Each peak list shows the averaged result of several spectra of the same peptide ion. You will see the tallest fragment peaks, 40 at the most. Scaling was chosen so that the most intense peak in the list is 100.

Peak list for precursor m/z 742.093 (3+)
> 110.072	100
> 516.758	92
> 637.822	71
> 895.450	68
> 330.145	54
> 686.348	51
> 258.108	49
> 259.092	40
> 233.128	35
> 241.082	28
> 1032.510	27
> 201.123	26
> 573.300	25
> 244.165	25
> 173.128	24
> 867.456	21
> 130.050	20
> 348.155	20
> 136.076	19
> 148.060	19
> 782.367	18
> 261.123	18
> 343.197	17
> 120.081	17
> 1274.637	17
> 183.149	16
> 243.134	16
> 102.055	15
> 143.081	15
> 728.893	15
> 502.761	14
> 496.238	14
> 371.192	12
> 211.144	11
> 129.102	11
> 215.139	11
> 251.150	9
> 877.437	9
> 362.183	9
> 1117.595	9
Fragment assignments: 244.165 y2, 129.102 y1-H2O
Proposed peptides:
  AK(+8)DATNK(+8)AADIVLQAAIAAGAPK: weak, 60%
  KVVRIVTPGTISDEALLQER: very weak, 10%
Different peptides fit this precursor.

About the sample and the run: Source species: Escherichia coli. MS2 fragmentation method: HCD.